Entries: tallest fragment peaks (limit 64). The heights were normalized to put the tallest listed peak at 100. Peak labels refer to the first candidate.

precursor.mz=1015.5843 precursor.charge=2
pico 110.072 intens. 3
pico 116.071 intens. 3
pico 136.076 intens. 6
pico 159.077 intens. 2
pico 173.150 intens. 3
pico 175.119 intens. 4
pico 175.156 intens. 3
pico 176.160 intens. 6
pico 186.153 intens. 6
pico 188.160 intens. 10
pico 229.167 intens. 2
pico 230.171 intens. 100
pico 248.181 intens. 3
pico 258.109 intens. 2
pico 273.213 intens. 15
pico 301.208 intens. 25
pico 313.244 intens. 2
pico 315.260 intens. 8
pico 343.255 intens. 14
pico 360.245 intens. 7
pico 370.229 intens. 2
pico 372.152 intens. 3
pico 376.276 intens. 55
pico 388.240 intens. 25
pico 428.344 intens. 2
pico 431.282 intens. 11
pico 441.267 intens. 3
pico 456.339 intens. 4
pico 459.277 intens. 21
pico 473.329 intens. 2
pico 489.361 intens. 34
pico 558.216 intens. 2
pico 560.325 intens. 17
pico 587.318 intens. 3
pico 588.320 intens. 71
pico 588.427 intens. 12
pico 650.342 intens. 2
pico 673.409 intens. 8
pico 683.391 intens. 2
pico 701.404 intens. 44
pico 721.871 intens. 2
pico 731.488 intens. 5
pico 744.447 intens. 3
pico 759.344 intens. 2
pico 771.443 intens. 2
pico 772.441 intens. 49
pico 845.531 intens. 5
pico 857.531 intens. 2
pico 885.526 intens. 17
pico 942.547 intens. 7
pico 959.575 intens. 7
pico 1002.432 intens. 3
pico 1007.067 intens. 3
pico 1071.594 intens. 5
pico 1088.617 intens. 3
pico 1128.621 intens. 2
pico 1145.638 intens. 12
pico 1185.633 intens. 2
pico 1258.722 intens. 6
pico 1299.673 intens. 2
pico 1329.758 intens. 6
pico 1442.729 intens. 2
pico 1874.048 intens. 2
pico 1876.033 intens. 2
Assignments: 159.077 [internal SA] | 230.171 [cleaved tag] | 258.109 [internal NE(+14.02)] | 273.213 [a(1)] | 301.208 [b(1)] | 360.245 [a(2)] | 370.229 [b(2)-H2O] | 372.152 [internal NNE(+14.02)] | 376.276 [y(1)] | 388.240 [b(2)] | 431.282 [a(3)] | 441.267 [b(3)-H2O] | 459.277 [b(3)] | 489.361 [y(2)] | 560.325 [a(4)] | 588.320 [b(4)] | 588.427 [y(3)] | 673.409 [a(5)] | 683.391 [b(5)-H2O] | 701.404 [b(5)] | 731.488 [y(4)] | 744.447 [a(6)] | 772.441 [b(6)] | 845.531 [y(5)] | 857.531 [a(7)] | 885.526 [b(7)] | 942.547 [b(8)] | 959.575 [y(6)] | 1007.067 [precursor-NH3++] | 1071.594 [b(9)] | 1088.617 [y(7)] | 1128.621 [y(8)-NH3] | 1145.638 [y(8)] | 1185.633 [b(10)] | 1258.722 [y(9)] | 1299.673 [b(11)] | 1329.758 [y(10)] | 1442.729 [b(12)]
Putative IDs:
* (+229.16)-ASAELALGENNE(+14.02)VLK(+229.16), probable
Mods: a TMT 6/10/11-plex tag on the N-terminus, methylation on E12 and a TMT 6/10/11-plex tag on K15
Formula: C83[13C]8H154N20[15N]2O29
Theoretical neutral mass: 2029.1461 Da
Error: +3.9 ppm
Matched intensity: 86%
Bonds covered: 14 of 14
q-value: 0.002
Protein's organism: Mus musculus
Observed mass: 2029.154 Da
Order not fixed by the main ion series: none

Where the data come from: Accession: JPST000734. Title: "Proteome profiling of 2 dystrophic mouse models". Species of origin: Mus musculus. Recorded for this sample: strain: C57BL/6 background; material: tibialis anterior muscle; health: mixed: healthy and Duchenne muscular dystrophy models; time: 16 weeks of age; multiplexed genotypes: wild type, mdx, mdx52 (3 mice each); fraction: IEF fraction 49. Proteins were digested with trypsin. Fragmentation by HCD; spectra measured on Q Exactive.